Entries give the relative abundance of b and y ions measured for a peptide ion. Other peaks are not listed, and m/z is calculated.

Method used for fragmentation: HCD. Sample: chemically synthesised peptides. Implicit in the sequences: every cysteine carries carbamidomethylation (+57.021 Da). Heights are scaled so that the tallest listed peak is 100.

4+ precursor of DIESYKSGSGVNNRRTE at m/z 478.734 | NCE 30
Mz:148.06; relInt:10; annotation:y1 / Mz:229.12; relInt:17; annotation:b2 / Mz:358.16; relInt:1; annotation:b3 /
Mz:435.56; relInt:10; annotation:y12+++ / Mz:473.25; relInt:7; annotation:y8++ / Mz:489.91; relInt:11; annotation:y13+++ /
Mz:516.76; relInt:5; annotation:y9++ / Mz:518.93; relInt:41; annotation:y14+++ / Mz:545.27; relInt:22; annotation:y10++ /
Mz:561.31; relInt:1; annotation:y4 / Mz:561.94; relInt:100; annotation:y15+++ / Mz:562.27; relInt:72; annotation:b11++ /
Mz:588.79; relInt:86; annotation:y11++ / Mz:599.63; relInt:2; annotation:y16+++ / Mz:652.84; relInt:38; annotation:y12++ /
Mz:734.37; relInt:10; annotation:y13++ / Mz:777.88; relInt:2; annotation:y14++

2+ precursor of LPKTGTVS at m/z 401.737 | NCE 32
Mz:106.05; relInt:73; annotation:y1 / Mz:205.12; relInt:17; annotation:y2 / Mz:211.14; relInt:12; annotation:b2 /
Mz:339.24; relInt:8; annotation:b3 / Mz:345.20; relInt:58; annotation:y7++ / Mz:440.29; relInt:5; annotation:b4 /
Mz:464.24; relInt:9; annotation:y5 / Mz:592.33; relInt:38; annotation:y6 / Mz:598.36; relInt:51; annotation:b6 /
Mz:689.38; relInt:100; annotation:y7 / Mz:697.42; relInt:20; annotation:b7

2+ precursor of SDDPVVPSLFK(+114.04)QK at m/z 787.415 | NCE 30
Mz:203.07; relInt:2; annotation:b2 / Mz:318.09; relInt:7; annotation:b3 / Mz:415.15; relInt:14; annotation:b4 /
Mz:481.28; relInt:3; annotation:y7++ / Mz:514.21; relInt:22; annotation:b5 / Mz:517.31; relInt:5; annotation:y3 /
Mz:530.81; relInt:2; annotation:y8++ / Mz:613.28; relInt:19; annotation:b6 / Mz:628.87; relInt:5; annotation:y10++ /
Mz:664.38; relInt:3; annotation:y4 / Mz:777.46; relInt:2; annotation:y5 / Mz:864.49; relInt:3; annotation:y6 /
Mz:961.55; relInt:100; annotation:y7 / Mz:1060.61; relInt:16; annotation:y8 / Mz:1159.68; relInt:2; annotation:y9 /
Mz:1256.74; relInt:3; annotation:y10

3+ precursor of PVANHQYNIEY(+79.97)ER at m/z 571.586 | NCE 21
Mz:175.12; relInt:2; annotation:y1 / Mz:197.13; relInt:18; annotation:b2 / Mz:304.16; relInt:2; annotation:y2 /
Mz:324.17; relInt:29; annotation:b6++ / Mz:395.16; relInt:7; annotation:y5++ / Mz:405.70; relInt:18; annotation:b7++ /
Mz:452.18; relInt:2; annotation:y6++ / Mz:462.72; relInt:45; annotation:b8++ / Mz:519.27; relInt:47; annotation:b5 /
Mz:533.72; relInt:2; annotation:y7++ / Mz:547.19; relInt:18; annotation:y3 / Mz:583.78; relInt:14; annotation:b10++ /
Mz:597.74; relInt:8; annotation:y8++ / Mz:647.33; relInt:7; annotation:b6 / Mz:666.27; relInt:3; annotation:y9++ /
Mz:676.23; relInt:40; annotation:y4 / Mz:723.30; relInt:6; annotation:y10++ / Mz:758.81; relInt:100; annotation:y11++ /
Mz:769.82; relInt:3; annotation:b12++ / Mz:789.32; relInt:21; annotation:y5 / Mz:808.35; relInt:33; annotation:y12++ /
Mz:810.39; relInt:2; annotation:b7 / Mz:903.36; relInt:20; annotation:y6 / Mz:924.43; relInt:8; annotation:b8 /
Mz:1066.42; relInt:12; annotation:y7

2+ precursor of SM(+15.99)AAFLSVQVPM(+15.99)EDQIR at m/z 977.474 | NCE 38
Mz:175.12; relInt:38; annotation:y1 / Mz:235.07; relInt:67; annotation:b2 / Mz:288.20; relInt:8; annotation:y2 /
Mz:306.11; relInt:100; annotation:b3 / Mz:377.15; relInt:47; annotation:b4 / Mz:416.26; relInt:65; annotation:y3 /
Mz:524.22; relInt:12; annotation:b5 / Mz:531.29; relInt:19; annotation:y4 / Mz:637.30; relInt:3; annotation:b6 /
Mz:660.33; relInt:11; annotation:y5 / Mz:823.40; relInt:19; annotation:b8 / Mz:904.42; relInt:46; annotation:y7 /
Mz:1003.49; relInt:10; annotation:y8 / Mz:1050.53; relInt:19; annotation:b10 / Mz:1131.55; relInt:10; annotation:y9 /
Mz:1230.61; relInt:6; annotation:y10 / Mz:1317.65; relInt:14; annotation:y11 / Mz:1430.73; relInt:3; annotation:y12

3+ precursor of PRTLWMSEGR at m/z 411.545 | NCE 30
Mz:175.12; relInt:9; annotation:y1 / Mz:224.61; relInt:2; annotation:y4++ / Mz:232.14; relInt:32; annotation:y2 /
Mz:254.16; relInt:7; annotation:b2 / Mz:290.13; relInt:2; annotation:y5++ / Mz:327.69; relInt:15; annotation:b5++ /
Mz:355.21; relInt:18; annotation:b3 / Mz:361.18; relInt:15; annotation:y3 / Mz:393.21; relInt:3; annotation:b6++ /
Mz:448.22; relInt:100; annotation:y4 / Mz:468.29; relInt:43; annotation:b4 / Mz:579.26; relInt:45; annotation:y5 /
Mz:654.37; relInt:47; annotation:b5 / Mz:765.33; relInt:4; annotation:y6 / Mz:785.41; relInt:4; annotation:b6

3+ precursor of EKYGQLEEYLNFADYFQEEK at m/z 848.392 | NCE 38
Mz:147.11; relInt:57; annotation:y1 / Mz:211.11; relInt:5; annotation:b3++ / Mz:258.14; relInt:67; annotation:b2 /
Mz:276.16; relInt:31; annotation:y2 / Mz:405.20; relInt:51; annotation:y3 / Mz:421.21; relInt:19; annotation:b3 /
Mz:533.26; relInt:69; annotation:y4 / Mz:606.29; relInt:8; annotation:b5 / Mz:680.33; relInt:97; annotation:y5 /
Mz:684.33; relInt:11; annotation:b11++ / Mz:719.37; relInt:22; annotation:b6 / Mz:843.39; relInt:90; annotation:y6 /
Mz:848.41; relInt:61; annotation:b7 / Mz:958.42; relInt:100; annotation:y7 / Mz:977.46; relInt:38; annotation:b8 /
Mz:1029.45; relInt:99; annotation:y8 / Mz:1140.52; relInt:20; annotation:b9 / Mz:1176.52; relInt:32; annotation:y9 /
Mz:1290.56; relInt:23; annotation:y10

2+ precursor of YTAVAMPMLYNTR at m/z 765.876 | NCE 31
Mz:175.12; relInt:3; annotation:y1 / Mz:265.12; relInt:7; annotation:b2 / Mz:336.16; relInt:12; annotation:b3 /
Mz:390.21; relInt:2; annotation:y3 / Mz:435.22; relInt:6; annotation:b4 / Mz:447.73; relInt:2; annotation:y7++ /
Mz:506.26; relInt:6; annotation:b5 / Mz:553.27; relInt:5; annotation:y4 / Mz:666.36; relInt:2; annotation:y5 /
Mz:797.40; relInt:2; annotation:y6 / Mz:894.45; relInt:100; annotation:y7 / Mz:1025.49; relInt:31; annotation:y8 /
Mz:1096.53; relInt:54; annotation:y9 / Mz:1195.60; relInt:14; annotation:y10 / Mz:1266.63; relInt:11; annotation:y11

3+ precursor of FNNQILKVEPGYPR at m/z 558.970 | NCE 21
Mz:262.12; relInt:13; annotation:b2 / Mz:272.17; relInt:4; annotation:y2 / Mz:295.16; relInt:33; annotation:y5++ /
Mz:359.68; relInt:2; annotation:y6++ / Mz:376.16; relInt:2; annotation:b3 / Mz:429.75; relInt:2; annotation:b7++ /
Mz:473.26; relInt:10; annotation:y8++ / Mz:479.28; relInt:8; annotation:b8++ / Mz:492.26; relInt:5; annotation:y4 /
Mz:504.22; relInt:4; annotation:b4 / Mz:529.80; relInt:22; annotation:y9++ / Mz:543.80; relInt:44; annotation:b9++ /
Mz:586.35; relInt:12; annotation:y10++ / Mz:589.31; relInt:100; annotation:y5 / Mz:592.33; relInt:2; annotation:b10++ /
Mz:617.30; relInt:5; annotation:b5 / Mz:650.37; relInt:8; annotation:y11++ / Mz:707.40; relInt:33; annotation:y12++ /
Mz:718.35; relInt:10; annotation:y6 / Mz:730.39; relInt:7; annotation:b6 / Mz:764.42; relInt:14; annotation:y13++ /
Mz:817.42; relInt:4; annotation:y7 / Mz:858.48; relInt:4; annotation:b7 / Mz:957.55; relInt:4; annotation:b8 /
Mz:1086.59; relInt:10; annotation:b9